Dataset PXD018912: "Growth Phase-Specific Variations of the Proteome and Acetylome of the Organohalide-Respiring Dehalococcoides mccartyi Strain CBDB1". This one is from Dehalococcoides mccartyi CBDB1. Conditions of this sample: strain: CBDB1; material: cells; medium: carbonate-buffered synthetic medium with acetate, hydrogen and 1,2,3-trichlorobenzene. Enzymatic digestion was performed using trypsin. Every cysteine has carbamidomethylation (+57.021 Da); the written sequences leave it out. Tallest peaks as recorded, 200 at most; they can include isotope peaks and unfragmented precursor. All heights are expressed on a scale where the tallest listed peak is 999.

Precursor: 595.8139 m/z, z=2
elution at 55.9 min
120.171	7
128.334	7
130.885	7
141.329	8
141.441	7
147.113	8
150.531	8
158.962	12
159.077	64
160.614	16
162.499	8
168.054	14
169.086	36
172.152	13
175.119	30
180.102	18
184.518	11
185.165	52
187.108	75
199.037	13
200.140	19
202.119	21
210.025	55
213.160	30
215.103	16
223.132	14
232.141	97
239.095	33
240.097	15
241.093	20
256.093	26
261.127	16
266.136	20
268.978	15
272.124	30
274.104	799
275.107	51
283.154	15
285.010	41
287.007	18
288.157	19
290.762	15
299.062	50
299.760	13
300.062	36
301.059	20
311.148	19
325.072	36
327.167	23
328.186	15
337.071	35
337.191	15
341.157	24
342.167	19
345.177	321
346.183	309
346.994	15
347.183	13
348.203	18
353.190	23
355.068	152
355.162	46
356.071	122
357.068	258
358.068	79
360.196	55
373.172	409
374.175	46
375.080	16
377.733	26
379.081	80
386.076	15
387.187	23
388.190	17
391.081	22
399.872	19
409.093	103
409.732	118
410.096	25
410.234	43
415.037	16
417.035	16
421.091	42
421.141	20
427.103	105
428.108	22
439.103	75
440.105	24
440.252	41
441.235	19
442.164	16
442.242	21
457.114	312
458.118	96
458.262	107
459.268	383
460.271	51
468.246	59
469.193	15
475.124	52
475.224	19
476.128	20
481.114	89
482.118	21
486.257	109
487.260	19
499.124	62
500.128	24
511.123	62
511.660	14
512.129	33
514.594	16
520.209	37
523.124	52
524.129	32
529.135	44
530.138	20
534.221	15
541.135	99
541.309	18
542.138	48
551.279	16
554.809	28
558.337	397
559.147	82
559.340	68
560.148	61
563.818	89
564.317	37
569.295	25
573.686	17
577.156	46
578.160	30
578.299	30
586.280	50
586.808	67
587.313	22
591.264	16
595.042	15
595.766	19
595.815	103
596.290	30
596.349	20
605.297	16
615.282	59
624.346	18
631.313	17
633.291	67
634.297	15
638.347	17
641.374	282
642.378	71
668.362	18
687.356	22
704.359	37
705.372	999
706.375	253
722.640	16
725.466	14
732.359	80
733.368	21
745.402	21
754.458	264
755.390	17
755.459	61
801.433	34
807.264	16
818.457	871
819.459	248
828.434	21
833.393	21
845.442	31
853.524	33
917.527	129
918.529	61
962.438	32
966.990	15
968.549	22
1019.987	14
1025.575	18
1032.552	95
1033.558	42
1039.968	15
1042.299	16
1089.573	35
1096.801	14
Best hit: TGDVIM(+15.99)VLNGR
Reliability: very high
Monoisotopic mass: 1189.6125 Da; Precursor error: +0.6 ppm; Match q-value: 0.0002; From protein: Probable nicotinate-nucleotide pyrophosphorylase [carboxylating] (nadC, A0A916KN84); Protein positions: 78-88; Taxon: Dehalococcoides mccartyi; Measured neutral mass: 1189.613 Da; Stretches of unproven order: none
Marked peaks: b_2 = 159.077 | y_1 = 175.119 | VI-CO internal = 185.165 | DV-CO internal = 187.108 | VI internal = 213.160 | DV internal = 215.103 | y_2 = 232.141 | b_3-H2O = 256.093 | IM(+15.99) internal = 261.127 | GDV internal = 272.124 | b_3 = 274.104 | b_3 M+1 = 275.107 | DVI internal = 328.186 | a_4 = 345.177 | y_6^2+ = 353.190 | b_4-H2O = 355.162 | VIM(+15.99) internal = 360.196 | b_4 = 373.172 | b_4 M+1 = 374.175 | y_7-CH4SO^2+ = 377.733 | y_7^2+ = 409.732 | y_7^2+ M+1 = 410.234 | y_4-NH3 = 442.242 | a_5 = 458.262 | y_4 = 459.268 | y_4 M+1 = 460.271 | b_5-H2O = 468.246 | DVIM(+15.99) internal = 475.224 | b_5 = 486.257 | b_5 M+1 = 487.260 | y_5-NH3 = 541.309 | y_5 = 558.337 | y_5 M+1 = 559.340 | parent-CH4SO^2+ = 563.818 | parent-CH4SO^2+ M+1 = 564.317 | b_6-CH4SO = 569.295 | parent-H2O^2+ = 586.808 | parent-H2O^2+ M+1 = 587.313 | parent^2+ = 595.815 | a_6 = 605.297 | b_6-H2O = 615.282 | b_6 = 633.291 | b_6 M+1 = 634.297 | y_6-CH4SO = 641.374 | y_6-CH4SO M+1 = 642.378 | b_7-CH4SO = 668.362 | y_6 = 705.372 | y_6 M+1 = 706.375 | b_7 = 732.359 | b_7 M+1 = 733.368 | y_7-CH4SO = 754.458 | y_7-CH4SO M+1 = 755.459 | y_7-NH3 = 801.433 | y_7 = 818.457 | y_7 M+1 = 819.459 | b_8 = 845.442 | y_8-CH4SO = 853.524 | y_8 = 917.527 | y_8 M+1 = 918.529 | y_9-CH4SO = 968.549 | y_10-CH4SO = 1025.575 | y_9 = 1032.552 | y_9 M+1 = 1033.558 | y_10 = 1089.573